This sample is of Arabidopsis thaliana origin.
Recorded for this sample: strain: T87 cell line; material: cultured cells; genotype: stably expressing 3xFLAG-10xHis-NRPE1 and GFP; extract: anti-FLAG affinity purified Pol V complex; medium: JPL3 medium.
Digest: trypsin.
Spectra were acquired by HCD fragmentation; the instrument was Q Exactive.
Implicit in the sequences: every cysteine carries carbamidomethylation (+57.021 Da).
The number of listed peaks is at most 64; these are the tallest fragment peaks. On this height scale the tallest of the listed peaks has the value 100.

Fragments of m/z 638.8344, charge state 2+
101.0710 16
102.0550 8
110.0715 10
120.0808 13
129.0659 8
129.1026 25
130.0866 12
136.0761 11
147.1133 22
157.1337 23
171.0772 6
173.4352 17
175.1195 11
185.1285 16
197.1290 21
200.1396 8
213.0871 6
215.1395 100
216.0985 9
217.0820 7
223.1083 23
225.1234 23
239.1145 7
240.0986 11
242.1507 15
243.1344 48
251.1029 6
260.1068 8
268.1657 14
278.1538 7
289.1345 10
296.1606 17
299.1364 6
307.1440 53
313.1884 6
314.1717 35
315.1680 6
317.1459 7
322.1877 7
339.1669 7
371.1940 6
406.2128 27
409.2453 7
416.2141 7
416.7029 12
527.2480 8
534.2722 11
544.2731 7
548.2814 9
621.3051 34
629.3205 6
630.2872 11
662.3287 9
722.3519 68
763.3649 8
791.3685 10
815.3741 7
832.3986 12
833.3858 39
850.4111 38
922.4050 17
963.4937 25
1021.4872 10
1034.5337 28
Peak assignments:
y1 +K 147.1133
y2 +C 307.1440
y3 +V 406.2128
y4 +Q 534.2722
y5 +S 621.3051
y6 +T 722.3519
y7 +Q 850.4111
y8 +L 963.4937
y9 +A 1034.5337
b2 +EL 243.1344
b3 +A 314.1717
y1-H2O 129.1026
y1-NH3 130.0866
y2-H2O 289.1345
y7-H2O 832.3986
y7-NH3 833.3858
y7-H2O^2 416.7029
b2-H2O 225.1234
b3-H2O 296.1606
b4-H2O 409.2453
a1 102.0550
a2 215.1395
internal LA-CO 157.1337
internal LA 185.1285
internal SQ 216.0985
internal LQ 242.1507
internal VC 260.1068
internal QTS-H2O 299.1364
internal ALQ 313.1884
internal SQV 315.1680
internal QTS 317.1459
internal TSQV 416.2141
imm. Q 101.0710
Proposed sequence: ELALQTSQVCK
Assignment confidence: 0.99
Modifications: only the fixed ones
Formula: C53H93N15O19S
Explained intensity: 72%
Bonds covered: 9 of 10
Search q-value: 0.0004
Neutral mass: 1275.654 Da